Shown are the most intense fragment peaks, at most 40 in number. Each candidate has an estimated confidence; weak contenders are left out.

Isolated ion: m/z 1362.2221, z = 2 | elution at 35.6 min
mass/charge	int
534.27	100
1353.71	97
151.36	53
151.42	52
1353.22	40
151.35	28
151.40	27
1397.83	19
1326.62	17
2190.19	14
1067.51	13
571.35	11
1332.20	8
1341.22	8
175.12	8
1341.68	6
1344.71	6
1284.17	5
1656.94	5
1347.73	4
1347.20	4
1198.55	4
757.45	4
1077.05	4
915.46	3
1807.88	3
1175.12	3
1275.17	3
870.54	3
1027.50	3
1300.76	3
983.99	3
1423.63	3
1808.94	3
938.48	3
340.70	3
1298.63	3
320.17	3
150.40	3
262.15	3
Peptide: YRVDGALYEMQPPPVHLSVPVISR [very strong, 99%]
Formula: C124H195N33O34S; Theoretical neutral mass: 2722.4265 Da; Error: +1.2 ppm; Source protein: Type II secretion system protein E (Amuc_1585, B2ULL8); Measured neutral mass: 2722.430 Da; Order not shown by the fragments: Y1-R2, V3-D4, G5-Y8, P13-H16, P20-V21
What each peak is: 175.12 y1 | 262.15 y2 | 320.17 b2 | 534.27 b4 | 571.35 y5 | 757.45 y7 | 870.54 y8 | 938.48 b8 | 983.99 b17++ | 1027.50 b18++ | 1067.51 b9 | 1077.05 b19++ | 1175.12 b21++ | 1198.55 b10 | 1275.17 b23++ | 1300.76 y12 | 1326.62 b11 | 1353.22 precursor-H2O++ | 1353.71 precursor-NH3++ | 1397.83 y13 | 1656.94 y15 | 2190.19 y20

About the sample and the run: Species of origin: Akkermansia muciniphila ATCC BAA-835. Conditions of this sample: strain: MucT (ATCC BAA-835); material: cells; medium: basal medium; treatment: vehicle control; time: 21 h. Digestion enzyme: trypsin. Run on Orbitrap Exploris 480, fragmented with HCD.